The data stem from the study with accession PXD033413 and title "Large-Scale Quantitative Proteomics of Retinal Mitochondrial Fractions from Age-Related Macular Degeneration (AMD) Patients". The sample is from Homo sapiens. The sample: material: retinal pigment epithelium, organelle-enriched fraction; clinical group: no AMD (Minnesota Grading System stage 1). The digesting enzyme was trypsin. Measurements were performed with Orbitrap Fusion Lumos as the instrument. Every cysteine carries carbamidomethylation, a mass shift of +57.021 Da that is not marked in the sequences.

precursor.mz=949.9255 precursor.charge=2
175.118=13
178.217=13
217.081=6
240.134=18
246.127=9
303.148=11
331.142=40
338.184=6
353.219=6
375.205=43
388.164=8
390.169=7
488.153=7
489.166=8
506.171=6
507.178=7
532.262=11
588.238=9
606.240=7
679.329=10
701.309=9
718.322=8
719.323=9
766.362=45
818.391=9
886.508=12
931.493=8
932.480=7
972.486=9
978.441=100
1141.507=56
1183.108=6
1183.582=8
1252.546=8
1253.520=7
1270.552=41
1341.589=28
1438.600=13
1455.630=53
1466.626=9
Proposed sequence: LGCINAEYPDSFGHYR
Posterior probability: 99%
Close rivals: -
PTMs: only the fixed ones | Chemical formula: C84H119N23O26S | Error: -2.8 ppm | Cleavages seen: 11 of 15 | Protein match: Alpha-1,6-mannosyl-glycoprotein 2-beta-N-acetylglucosaminyltransferase (MGAT2, Q10469) | Position in protein: 208-223 | Neutral mass: 1897.836 Da | Order not shown by the fragments: L1-C3, P9-D10, G13-H14
Fragment annotation: 978.441 y8; 1141.507 y9; 1455.630 y12; 766.362 y6; 1270.552 y10; 331.142 b3; 1341.589 y11; 175.118 y1; 1438.600 y12-NH3; 303.148 a3; 532.262 y4; 679.329 y5; 719.323 y12-H2O++; 388.164 CIN internal; 1252.546 y10-H2O; 390.169 EYP internal; 1253.520 y10-NH3; 338.184 y2